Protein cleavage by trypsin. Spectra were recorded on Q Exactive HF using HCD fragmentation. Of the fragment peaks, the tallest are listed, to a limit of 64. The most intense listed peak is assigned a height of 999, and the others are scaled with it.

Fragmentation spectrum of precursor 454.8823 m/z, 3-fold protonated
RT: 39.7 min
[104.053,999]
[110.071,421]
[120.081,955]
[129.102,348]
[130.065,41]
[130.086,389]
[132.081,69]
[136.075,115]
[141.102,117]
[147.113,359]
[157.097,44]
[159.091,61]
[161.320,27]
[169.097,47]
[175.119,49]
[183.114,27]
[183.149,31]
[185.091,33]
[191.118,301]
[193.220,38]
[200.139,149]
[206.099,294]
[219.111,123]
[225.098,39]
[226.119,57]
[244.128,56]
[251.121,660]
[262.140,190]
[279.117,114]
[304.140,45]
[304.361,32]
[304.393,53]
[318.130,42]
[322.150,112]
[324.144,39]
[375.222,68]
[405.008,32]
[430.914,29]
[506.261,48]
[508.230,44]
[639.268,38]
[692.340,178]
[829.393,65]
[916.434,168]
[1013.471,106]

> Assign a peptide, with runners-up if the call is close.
{"MFAPSHWMLDK": "confident"}

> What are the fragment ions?
104.053	Imm-M
110.071	Imm-H
120.081	Imm-F
129.102	y1-H2O+
130.086	y1-NH3+
141.102	internal AP-CO
147.113	y1+
157.097	internal PS-CO
159.091	Imm-W
169.097	internal AP
185.091	internal PS
191.118	internal FA-CO
219.111	internal FA
225.098	internal SH
244.128	y2-H2O+
251.121	a2+
262.140	y2+
279.117	b2+
304.140	internal PSH-H2O
322.150	internal PSH
324.144	internal HW
375.222	y3+
506.261	y4+
508.230	internal PSHW
639.268	internal PSHWM
692.340	y5+
829.393	y6+
916.434	y7+
1013.471	y8+

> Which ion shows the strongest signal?
The peak at m/z 104.053 is the ion Imm-M, which here means the immonium ion of methionine.

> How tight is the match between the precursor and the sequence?
Theoretical m/z = 454.8826, thus error = -0.7 ppm.

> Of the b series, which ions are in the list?
b2.